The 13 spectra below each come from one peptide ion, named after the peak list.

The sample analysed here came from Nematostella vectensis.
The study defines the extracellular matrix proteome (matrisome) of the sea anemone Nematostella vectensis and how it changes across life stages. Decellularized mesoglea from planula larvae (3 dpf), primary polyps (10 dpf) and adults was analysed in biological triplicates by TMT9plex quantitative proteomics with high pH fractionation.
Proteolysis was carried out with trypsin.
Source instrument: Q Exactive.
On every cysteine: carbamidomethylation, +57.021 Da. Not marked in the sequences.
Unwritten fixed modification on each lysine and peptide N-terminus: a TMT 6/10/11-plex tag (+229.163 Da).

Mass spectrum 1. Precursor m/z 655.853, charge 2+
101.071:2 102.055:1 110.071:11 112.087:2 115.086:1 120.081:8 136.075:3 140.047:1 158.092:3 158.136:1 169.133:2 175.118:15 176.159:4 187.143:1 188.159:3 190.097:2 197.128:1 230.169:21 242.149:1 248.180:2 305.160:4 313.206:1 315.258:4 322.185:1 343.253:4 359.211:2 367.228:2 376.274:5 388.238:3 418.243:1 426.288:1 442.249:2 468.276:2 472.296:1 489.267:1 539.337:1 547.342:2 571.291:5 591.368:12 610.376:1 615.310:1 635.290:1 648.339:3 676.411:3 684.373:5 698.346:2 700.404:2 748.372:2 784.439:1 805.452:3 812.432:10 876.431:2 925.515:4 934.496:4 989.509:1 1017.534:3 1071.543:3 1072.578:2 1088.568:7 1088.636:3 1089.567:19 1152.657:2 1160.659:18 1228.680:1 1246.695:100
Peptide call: M(ox)EELQLFR - 90%
Annotated peaks: tag ion (230.169); y1 (175.118); b5-64 (812.432); imm F (120.081); b3-64 (571.291); b4-64 (684.373); b6-64 (925.515); y7 (934.496); y2-17 (305.160); y5 (676.411); y1-17 (158.092); y6 (805.452); imm Q (101.071); imm R-17 (112.087); b7-64 (1072.578); b5 (876.431); b4 (748.372); b2-64 (442.249); b6 (989.509); imm E (102.055); y2 (322.185); y3-17 (418.243); b3 (635.290)

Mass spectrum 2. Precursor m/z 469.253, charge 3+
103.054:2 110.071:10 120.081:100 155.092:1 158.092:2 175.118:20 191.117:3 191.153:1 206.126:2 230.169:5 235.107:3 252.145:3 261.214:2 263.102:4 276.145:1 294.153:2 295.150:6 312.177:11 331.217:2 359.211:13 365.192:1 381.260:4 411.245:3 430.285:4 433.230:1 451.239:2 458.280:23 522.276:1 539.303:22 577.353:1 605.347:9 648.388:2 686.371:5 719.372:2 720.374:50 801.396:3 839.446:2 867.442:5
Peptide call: EVFDFAGVHR - 99%
Annotated peaks: imm F (120.081); b4 (720.374); b2 (458.280); y5 (539.303); y1 (175.118); b1 (359.211); y2 (312.177); imm H (110.071); b3 (605.347); y2-17 (295.150); y6 (686.371); b5 (867.442); tag ion (230.169); a2 (430.285); internal FD (263.102); internal FD-28 (235.107); y3 (411.245); y7 (801.396); a1 (331.217); y4-17 (451.239); y1-17 (158.092); y3^2+ (206.126); a5 (839.446); internal GVH (294.153); y5-17 (522.276); a3 (577.353); internal AGVH (365.192)

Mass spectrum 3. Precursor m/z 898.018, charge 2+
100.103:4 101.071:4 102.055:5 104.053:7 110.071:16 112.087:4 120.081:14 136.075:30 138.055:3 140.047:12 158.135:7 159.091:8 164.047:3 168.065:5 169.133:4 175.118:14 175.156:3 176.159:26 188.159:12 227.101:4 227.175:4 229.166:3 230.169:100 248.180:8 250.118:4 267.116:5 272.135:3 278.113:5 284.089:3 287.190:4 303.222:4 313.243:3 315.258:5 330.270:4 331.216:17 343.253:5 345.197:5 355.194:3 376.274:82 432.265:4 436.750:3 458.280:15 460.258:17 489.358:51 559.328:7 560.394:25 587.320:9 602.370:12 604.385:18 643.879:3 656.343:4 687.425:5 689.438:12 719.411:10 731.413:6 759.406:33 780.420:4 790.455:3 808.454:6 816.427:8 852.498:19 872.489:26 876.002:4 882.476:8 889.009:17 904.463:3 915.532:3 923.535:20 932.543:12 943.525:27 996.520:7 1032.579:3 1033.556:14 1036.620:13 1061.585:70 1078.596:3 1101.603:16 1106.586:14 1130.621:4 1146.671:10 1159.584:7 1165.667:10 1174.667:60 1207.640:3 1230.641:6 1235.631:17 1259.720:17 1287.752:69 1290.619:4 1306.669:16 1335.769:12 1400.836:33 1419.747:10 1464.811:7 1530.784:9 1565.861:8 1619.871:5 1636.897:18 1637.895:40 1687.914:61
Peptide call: TEGIELAYEALK - 99%
Annotated peaks: tag ion (230.169); y1 (376.274); y2 (489.358); b5 (759.406); imm Y (136.075); b7 (943.525); b6 (872.489); y3 (560.394); y6 (923.535); y5 (852.498); prec-18^2+ (889.009); b9 (1235.631); b1 (331.216); b2 (460.258); b10 (1306.669); b8 (1106.586); y7 (1036.620); y10 (1335.769); y4 (689.438); b11 (1419.747); y8 (1165.667); y11 (1464.811); a5 (731.413); imm E (102.055); a2 (432.265); a1 (303.222); a9 (1207.640); a8 (1078.596); a7 (915.532)

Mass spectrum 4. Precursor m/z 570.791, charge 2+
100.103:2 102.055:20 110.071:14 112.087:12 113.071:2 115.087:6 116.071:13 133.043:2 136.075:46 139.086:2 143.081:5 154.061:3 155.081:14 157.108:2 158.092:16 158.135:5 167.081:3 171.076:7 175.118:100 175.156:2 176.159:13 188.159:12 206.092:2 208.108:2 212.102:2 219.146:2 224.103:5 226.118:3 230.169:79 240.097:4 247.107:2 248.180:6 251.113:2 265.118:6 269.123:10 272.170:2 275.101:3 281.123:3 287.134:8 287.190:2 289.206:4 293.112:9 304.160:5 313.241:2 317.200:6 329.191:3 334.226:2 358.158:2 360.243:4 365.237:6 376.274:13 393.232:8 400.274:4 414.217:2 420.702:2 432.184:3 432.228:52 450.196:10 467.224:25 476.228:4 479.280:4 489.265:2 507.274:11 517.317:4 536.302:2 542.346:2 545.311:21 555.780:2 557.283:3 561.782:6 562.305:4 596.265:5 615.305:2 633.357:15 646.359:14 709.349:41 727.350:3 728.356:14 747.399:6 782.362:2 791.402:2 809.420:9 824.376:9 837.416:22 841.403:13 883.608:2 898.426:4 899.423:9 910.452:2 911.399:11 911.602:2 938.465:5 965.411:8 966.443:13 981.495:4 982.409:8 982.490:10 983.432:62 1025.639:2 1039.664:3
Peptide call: SDLEYER - 99%
Annotated peaks: y1 (175.118); tag ion (230.169); b2 (432.228); imm Y (136.075); y5 (709.349); y3 (467.224); b5 (837.416); b3 (545.311); imm E (102.055); y1-17 (158.092); imm R-17 (112.087); y3-17 (450.196); a5 (809.420); y6 (824.376); internal EY (293.112); y2-17 (287.134); prec-18^2+ (561.782); internal EY-28 (265.118); b1 (317.200); y4 (596.265); y2 (304.160); a1 (289.206); a3 (517.317); internal EY-18 (275.101); internal DLE (358.158); y1-18 (157.108); b2-18 (414.217)

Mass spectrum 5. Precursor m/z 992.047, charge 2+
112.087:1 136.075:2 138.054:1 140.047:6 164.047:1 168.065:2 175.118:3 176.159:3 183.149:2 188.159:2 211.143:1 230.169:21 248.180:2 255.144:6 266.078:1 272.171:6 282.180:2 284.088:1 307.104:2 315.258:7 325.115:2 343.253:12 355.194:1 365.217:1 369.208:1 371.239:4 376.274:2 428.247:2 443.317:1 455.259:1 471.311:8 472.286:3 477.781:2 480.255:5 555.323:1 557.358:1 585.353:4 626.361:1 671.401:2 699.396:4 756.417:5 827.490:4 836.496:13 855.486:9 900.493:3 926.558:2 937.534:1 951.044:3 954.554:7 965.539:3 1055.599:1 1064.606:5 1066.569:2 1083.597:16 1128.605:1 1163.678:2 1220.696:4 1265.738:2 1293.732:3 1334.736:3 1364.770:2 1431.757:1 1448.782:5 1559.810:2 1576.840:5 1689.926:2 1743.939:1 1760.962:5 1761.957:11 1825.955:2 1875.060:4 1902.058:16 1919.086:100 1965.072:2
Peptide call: LQNNGVVEPIAM(ox)TVPR - 99%
Annotated peaks: tag ion (230.169); b8 (1083.597); y8-64 (836.496); b1 (343.253); b6 (855.486); b2 (471.311); b7 (954.554); a1 (315.258); y2-17 (255.144); y2 (272.171); y10-64 (1064.606); y15-64 (1576.840); y14-64 (1448.782); b5 (756.417); a6 (827.490); y12-64 (1220.696); b4 (699.396); b3 (585.353); y3 (371.239); y1 (175.118); y9-64 (965.539); y13-64 (1334.736); b10 (1293.732); y4 (472.286); y8 (900.493); a4 (671.401); a7 (926.558); b8-17 (1066.569); internal PIA (282.180); a10 (1265.738); y11-64 (1163.678); b11 (1364.770); a2 (443.317); a8 (1055.599); imm R-17 (112.087); y6-64 (626.361); a3 (557.358); y10 (1128.605); y4-17 (455.259); y5-64 (555.323); b7-17 (937.534)

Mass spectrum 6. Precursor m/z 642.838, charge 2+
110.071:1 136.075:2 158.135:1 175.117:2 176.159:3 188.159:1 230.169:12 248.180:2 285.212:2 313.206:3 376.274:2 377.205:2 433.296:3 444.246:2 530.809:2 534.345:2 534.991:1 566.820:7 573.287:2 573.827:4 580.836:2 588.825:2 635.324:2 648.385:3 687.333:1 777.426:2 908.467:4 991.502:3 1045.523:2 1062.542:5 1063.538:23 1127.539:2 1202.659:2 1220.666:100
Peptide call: M(ox)MENTGK - 90%
Annotated peaks: tag ion (230.169); y6 (908.467); y2 (433.296); y4 (648.385); y1 (376.274); y3 (534.345); b3-64 (573.287); y5 (777.426); b1 (377.205); b2-64 (444.246); b4-64 (687.333)

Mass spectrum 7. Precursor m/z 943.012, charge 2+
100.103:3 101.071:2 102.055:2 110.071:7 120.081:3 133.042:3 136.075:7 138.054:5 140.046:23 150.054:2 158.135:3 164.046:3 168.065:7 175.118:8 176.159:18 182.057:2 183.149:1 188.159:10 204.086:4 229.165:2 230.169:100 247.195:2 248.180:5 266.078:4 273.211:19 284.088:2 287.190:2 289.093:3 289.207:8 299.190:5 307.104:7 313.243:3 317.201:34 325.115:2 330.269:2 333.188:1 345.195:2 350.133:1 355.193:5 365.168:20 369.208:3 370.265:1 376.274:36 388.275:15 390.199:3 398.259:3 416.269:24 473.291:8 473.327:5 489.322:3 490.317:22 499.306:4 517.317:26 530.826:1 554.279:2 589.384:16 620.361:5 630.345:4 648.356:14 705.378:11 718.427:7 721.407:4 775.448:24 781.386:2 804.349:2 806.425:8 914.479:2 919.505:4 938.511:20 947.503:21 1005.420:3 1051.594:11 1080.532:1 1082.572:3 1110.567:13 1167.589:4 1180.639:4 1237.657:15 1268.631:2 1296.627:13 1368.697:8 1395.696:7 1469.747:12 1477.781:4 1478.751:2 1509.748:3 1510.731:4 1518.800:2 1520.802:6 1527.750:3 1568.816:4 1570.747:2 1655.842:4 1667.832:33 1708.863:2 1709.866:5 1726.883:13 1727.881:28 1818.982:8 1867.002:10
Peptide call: SVTMGELYGEVNK - 99%
Annotated peaks: tag ion (230.169); y1 (376.274); b1 (317.201); b3 (517.317); b2 (416.269); y5 (775.448); y2 (490.317); b7 (947.503); y6 (938.511); y3 (589.384); a2 (388.275); y9 (1237.657); b4 (648.356); b10 (1296.627); b8 (1110.567); y11 (1469.747); y7 (1051.594); b5 (705.378); y10 (1368.697); y2-17 (473.291); a1 (289.207); y4 (718.427); b11 (1395.696); imm Y (136.075); a4 (620.361); b9 (1167.589); a7 (919.505); y12 (1568.816); b3-18 (499.306); b4-18 (630.345); y8 (1180.639); a3 (489.322); b2-18 (398.259); a8 (1082.572); b12 (1509.748); imm E (102.055); a10 (1268.631); internal YGE (350.133)

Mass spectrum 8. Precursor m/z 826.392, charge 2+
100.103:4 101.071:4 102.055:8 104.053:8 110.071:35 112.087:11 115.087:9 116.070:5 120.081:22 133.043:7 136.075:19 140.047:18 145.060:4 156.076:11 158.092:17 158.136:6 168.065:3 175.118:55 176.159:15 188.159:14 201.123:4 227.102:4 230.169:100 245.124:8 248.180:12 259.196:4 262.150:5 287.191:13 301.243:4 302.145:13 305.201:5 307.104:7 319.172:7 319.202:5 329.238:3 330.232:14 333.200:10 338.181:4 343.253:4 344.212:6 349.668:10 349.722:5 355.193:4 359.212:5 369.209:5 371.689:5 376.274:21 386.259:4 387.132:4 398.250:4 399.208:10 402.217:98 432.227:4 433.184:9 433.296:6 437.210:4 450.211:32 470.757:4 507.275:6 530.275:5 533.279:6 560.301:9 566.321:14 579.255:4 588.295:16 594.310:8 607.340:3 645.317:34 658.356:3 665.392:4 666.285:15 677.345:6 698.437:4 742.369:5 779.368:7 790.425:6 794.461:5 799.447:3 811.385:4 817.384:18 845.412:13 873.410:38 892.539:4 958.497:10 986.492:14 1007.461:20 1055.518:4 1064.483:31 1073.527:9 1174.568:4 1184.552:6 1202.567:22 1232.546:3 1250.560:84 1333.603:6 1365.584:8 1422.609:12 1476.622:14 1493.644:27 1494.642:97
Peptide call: GDWGPMISEMGSR - 99%
Annotated peaks: tag ion (230.169); b2 (402.217); y11 (1250.560); y1 (175.118); b6 (873.410); b4 (645.317); y4 (450.211); y10 (1064.483); b9 (1202.567); y9 (1007.461); prec-18^2+ (817.384); y1-17 (158.092); b3 (588.295); y6 (666.285); b7 (986.492); y3-17 (302.145); a6 (845.412); b1 (287.191); imm R-17 (112.087); a7 (958.497); y4-17 (433.184); b8 (1073.527); a3 (560.301); imm E (102.055); imm M (104.053); y2-17 (245.124); y12 (1365.584); y3 (319.172); y7 (779.368); b9-18 (1184.552); b10 (1333.603); b5 (742.369); y2 (262.150); a1 (259.196); y5 (579.255); a9 (1174.568); internal IS (201.123); b8-18 (1055.518); internal GS (145.060); y11-18 (1232.546)

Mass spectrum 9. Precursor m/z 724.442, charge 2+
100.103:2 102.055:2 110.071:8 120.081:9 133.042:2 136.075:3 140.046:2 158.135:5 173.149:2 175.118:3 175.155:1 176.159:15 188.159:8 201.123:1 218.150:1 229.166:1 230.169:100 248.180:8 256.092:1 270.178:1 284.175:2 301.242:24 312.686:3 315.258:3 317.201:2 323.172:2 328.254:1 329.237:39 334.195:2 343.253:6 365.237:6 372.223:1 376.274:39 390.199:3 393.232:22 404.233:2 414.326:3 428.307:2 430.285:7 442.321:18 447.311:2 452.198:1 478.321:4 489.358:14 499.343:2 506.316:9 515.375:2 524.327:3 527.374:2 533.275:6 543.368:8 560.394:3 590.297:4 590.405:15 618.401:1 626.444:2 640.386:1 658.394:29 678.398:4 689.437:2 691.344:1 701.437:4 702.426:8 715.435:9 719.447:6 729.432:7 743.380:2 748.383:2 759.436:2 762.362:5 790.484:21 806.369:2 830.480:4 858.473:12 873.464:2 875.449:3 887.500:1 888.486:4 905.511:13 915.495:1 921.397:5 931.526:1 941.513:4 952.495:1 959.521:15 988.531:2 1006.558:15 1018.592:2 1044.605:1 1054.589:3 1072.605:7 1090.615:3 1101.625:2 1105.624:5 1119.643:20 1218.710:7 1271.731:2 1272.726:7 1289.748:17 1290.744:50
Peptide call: LSISEEAIK - 99%
Annotated peaks: tag ion (230.169); y1 (376.274); b7 (959.521); y2 (489.358); y6 (905.511); prec-18^2+ (715.435); b3 (543.368); b8 (1072.605); b2 (430.285); b1 (343.253); y8 (1105.624); b6 (888.486); b7-18 (941.513); a1 (315.258); b8-18 (1054.589); y3 (560.394); imm E (102.055); y4 (689.437); b5 (759.436); a3 (515.375); y7 (1018.592); y6-18 (887.500); a7 (931.526); a8 (1044.605)

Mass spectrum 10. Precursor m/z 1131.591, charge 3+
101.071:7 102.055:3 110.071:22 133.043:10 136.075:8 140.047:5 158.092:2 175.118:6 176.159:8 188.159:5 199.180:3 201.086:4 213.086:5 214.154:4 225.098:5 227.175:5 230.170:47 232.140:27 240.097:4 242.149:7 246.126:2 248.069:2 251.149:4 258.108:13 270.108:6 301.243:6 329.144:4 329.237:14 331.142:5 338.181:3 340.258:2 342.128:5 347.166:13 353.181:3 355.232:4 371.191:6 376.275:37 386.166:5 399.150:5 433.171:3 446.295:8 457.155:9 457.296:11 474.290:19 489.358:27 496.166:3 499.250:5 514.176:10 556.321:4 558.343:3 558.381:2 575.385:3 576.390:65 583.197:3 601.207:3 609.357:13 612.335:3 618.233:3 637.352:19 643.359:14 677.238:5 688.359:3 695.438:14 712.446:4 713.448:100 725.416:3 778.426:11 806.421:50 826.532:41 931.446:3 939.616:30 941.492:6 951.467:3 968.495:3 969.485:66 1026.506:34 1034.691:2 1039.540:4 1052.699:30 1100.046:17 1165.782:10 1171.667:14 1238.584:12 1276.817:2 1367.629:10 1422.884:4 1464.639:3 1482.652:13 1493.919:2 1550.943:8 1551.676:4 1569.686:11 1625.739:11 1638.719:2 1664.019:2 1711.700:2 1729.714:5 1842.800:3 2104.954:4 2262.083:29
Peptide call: VQEGYYGPDEDSCLGAEQILLIHSLK - 99%
Annotated peaks: y4 (713.448); b6 (969.485); y3 (576.390); b5 (806.421); tag ion (230.170); y5 (826.532); y1 (376.275); b7 (1026.506); y6 (939.616); y7 (1052.699); y2 (489.358); imm H (110.071); b4 (643.359); y4-18 (695.438); b1 (329.237); internal QE (258.108); b11 (1482.652); b9 (1238.584); b2 (457.296); b12 (1569.686); a5 (778.426); y8 (1165.782); imm C(cam) (133.043); b10 (1367.629); internal PDED (457.155); y12 (1550.943); imm Y (136.075); imm Q (101.071); internal QI (242.149); internal GPD (270.108); internal EQI (371.191); a6 (941.492); a1 (301.243); internal PDE (342.128); internal IL (227.175); internal GAEQ (386.166); internal PD (213.086); b13 (1729.714); internal CLG (331.142); internal GPDE (399.150); internal HS (225.098); internal QE-18 (240.097); internal IH (251.149); y10 (1422.884); internal QI-28 (214.154); b12-18 (1551.676); internal AE (201.086); internal QIL (355.232); internal AEQ (329.144); b14 (1842.800); a3 (558.343); internal IL-28 (199.180); b6-18 (951.467); internal EQI-18 (353.181); internal IHS (338.181); b11-18 (1464.639); imm E (102.055); internal YGPD (433.171); y11 (1493.919); y9-17 (1276.817); internal ILL (340.258); y7-18 (1034.691); internal SC (248.069); b13-18 (1711.700); y3-18 (558.381); y13 (1664.019)

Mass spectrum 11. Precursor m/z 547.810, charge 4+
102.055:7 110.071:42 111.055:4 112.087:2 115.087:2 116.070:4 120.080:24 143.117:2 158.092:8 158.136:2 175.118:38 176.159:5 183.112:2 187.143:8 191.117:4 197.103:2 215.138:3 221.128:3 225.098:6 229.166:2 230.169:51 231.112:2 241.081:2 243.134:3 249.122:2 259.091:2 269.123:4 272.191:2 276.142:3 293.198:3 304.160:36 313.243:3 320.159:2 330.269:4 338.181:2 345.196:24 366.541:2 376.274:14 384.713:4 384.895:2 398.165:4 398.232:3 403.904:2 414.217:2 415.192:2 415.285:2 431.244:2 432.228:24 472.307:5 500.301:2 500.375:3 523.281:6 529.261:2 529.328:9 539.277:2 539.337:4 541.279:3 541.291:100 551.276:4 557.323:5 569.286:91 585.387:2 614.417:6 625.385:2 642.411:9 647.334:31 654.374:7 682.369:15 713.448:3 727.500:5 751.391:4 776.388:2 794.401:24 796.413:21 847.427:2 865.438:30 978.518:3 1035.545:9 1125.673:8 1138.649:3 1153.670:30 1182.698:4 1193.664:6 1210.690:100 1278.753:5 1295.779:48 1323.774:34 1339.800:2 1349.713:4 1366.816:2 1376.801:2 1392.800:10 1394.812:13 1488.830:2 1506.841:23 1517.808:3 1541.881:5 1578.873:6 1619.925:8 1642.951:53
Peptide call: DSHLNKGLAFTLEER - 99%
Annotated peaks: a3 (541.291); b7 (1210.690); b3 (569.286); tag ion (230.169); a8 (1295.779); imm H (110.071); y1 (175.118); y2 (304.160); b8 (1323.774); y5 (647.334); b6 (1153.670); y7 (865.438); b2 (432.228); imm F (120.080); b1 (345.196); y6 (794.401); y11 (1506.841); b5 (796.413); b4 (682.369); b9 (1394.812); y10 (1392.800); internal NKG (529.328); y9 (1035.545); internal LNKG (642.411); y12 (1619.925); a6 (1125.673); internal TL-28 (187.143); y1-17 (158.092); a4 (654.374); imm E (102.055); b7-17 (1193.664); internal SH (225.098); b10 (1541.881); internal NK (472.307); a7 (1182.698); b3-18 (551.276); y8 (978.518); internal TL (215.138); b3-18^2+ (276.142); internal LE (243.134); internal FT-28 (221.128); imm R-17 (112.087); y7-18 (847.427); internal FT (249.122); internal AFT (320.159); a9 (1366.816); internal KG (415.285); b2-18 (414.217); internal EE (259.091); internal FT-18 (231.112); internal SH-28 (197.103); y4-17 (529.261); y6-18 (776.388); internal LNK (585.387); b9-18 (1376.801); y11-18 (1488.830); internal SHL (338.181); y3-18 (415.192); internal EE-18 (241.081)

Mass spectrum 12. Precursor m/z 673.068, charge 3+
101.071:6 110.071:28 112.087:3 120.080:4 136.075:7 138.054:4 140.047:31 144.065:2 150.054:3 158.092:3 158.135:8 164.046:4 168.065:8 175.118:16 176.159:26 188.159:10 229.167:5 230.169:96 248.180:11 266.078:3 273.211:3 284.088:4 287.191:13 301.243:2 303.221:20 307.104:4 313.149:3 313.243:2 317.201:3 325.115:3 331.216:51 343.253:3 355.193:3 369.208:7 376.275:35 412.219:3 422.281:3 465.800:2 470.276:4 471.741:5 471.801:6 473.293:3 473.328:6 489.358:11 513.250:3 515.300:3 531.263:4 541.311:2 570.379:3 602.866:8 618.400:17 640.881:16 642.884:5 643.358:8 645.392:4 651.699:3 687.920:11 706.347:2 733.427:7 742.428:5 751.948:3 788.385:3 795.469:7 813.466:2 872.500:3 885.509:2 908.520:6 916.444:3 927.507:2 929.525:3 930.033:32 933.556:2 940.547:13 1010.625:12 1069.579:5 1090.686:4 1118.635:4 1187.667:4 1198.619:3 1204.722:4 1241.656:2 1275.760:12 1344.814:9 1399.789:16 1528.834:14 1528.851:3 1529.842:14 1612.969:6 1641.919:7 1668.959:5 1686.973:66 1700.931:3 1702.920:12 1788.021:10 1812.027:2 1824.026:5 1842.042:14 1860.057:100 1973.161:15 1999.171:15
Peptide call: TPSQVANKDEIK - 99%
Annotated peaks: tag ion (230.169); y11 (1686.973); b1 (331.216); y1 (376.275); a1 (303.221); y3 (618.400); b9 (1399.789); b10 13C (1529.842); b10 (1528.834); y7 (1275.760); y2 (489.358); y8^2+ (687.920); b4 (643.358); y6^2+ (602.866); y4 (733.427); b11 (1641.919); y10^2+ (795.469); imm Q (101.071); y11-18 (1668.959); b8^2+ (642.884); b5 (742.428); y6 (1204.722); y5 (1090.686); y9^2+ (751.948); internal PSQ (313.149); b3 (515.300); internal PSQV (412.219); b7 (927.507); b6 (813.466)

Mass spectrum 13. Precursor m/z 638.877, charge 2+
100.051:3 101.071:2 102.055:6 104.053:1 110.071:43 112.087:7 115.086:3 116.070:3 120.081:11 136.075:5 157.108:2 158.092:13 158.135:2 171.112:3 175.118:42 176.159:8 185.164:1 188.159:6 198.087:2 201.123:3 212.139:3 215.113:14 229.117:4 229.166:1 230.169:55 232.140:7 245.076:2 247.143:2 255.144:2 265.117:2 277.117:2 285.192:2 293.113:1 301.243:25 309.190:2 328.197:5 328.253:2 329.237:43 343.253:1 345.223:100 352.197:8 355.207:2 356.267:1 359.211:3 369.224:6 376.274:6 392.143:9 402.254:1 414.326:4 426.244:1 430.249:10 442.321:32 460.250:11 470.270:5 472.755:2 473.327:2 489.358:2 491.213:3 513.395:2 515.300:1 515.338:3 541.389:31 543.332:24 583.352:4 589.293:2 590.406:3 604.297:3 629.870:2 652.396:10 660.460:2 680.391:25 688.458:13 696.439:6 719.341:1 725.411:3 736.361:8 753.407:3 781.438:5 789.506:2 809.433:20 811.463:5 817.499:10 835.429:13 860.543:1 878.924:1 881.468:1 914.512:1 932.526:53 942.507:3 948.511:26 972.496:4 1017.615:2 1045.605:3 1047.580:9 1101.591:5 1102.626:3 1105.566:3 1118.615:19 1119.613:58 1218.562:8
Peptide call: VIVFEDIGR - 99%
Annotated peaks: y3 (345.223); tag ion (230.169); b6 (932.526); b1 (329.237); y1 (175.118); b2 (442.321); b3 (541.389); y8 (948.511); a1 (301.243); y2-17 (215.113); y7 (835.429); y1-17 (158.092); b4 (688.458); imm F (120.081); y4 (460.250); b5 (817.499); internal FED (392.143); y6 (736.361); imm R-17 (112.087); y2 (232.140); imm E (102.055); y3-17 (328.197); a2 (414.326); internal DI (229.117); b7 (1045.605); internal VFED (491.213); b8 (1102.626); internal DI-28 (201.123); internal IG (171.112); prec-18^2+ (629.870); internal VF (247.143); y1-18 (157.108); y5 (589.293); internal ED (245.076); internal FE (277.117); a3 (513.395); a4 (660.460); a5 (789.506); a7 (1017.615); b6-18 (914.512); y6-17 (719.341)